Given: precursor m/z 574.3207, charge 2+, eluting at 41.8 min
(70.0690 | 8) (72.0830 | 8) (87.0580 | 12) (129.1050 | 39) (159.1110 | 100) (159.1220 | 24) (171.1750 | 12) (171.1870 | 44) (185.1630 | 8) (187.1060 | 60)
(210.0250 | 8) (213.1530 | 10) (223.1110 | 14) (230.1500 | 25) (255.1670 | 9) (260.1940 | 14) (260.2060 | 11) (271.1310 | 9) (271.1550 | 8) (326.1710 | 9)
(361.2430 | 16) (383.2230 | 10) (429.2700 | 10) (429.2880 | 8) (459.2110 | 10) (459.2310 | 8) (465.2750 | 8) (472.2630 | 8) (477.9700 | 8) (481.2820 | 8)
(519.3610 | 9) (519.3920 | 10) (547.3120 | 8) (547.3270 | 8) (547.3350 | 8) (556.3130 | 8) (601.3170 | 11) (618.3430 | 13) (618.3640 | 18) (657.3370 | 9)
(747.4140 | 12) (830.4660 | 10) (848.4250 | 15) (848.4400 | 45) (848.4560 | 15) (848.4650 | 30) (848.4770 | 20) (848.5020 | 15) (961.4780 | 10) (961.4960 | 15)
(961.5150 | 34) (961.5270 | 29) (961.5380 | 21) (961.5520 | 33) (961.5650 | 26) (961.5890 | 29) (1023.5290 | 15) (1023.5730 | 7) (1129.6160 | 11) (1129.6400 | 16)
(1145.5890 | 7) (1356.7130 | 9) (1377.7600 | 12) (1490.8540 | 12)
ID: SVLTEAWTKL
Posterior probability: 99%
PTMs: none
Formula: C53H86N12O16
Mass error: -1.4 ppm
Share of listed intensity explained: 28%
Backbone bonds with an ion: 7 of 9
Organism: Streptomyces globisporus
Precursor neutral mass: 1146.627 Da
Annotation: 72.08 = Imm-V; 159.11 = a2; 187.11 = b2; 260.19 = y2; 361.24 = y3; 383.22 = b4-H2O; 472.26 = y8-H2O^2+; 547.33 = y4; 601.32 = b6; 618.36 = y5; 747.41 = y6; 848.46 = y7; 961.54 = y8

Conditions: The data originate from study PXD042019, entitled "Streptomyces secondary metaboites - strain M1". Sample from Streptomyces globisporus. Sample conditions: strain: M1 (rhizosphere isolate); material: mycelium (intracellular proteins); time: 3 days; extract: tryptic/Lys-C peptides of TCA-precipitated protein. enzyme=trypsin. Measured on TripleTOF 5600.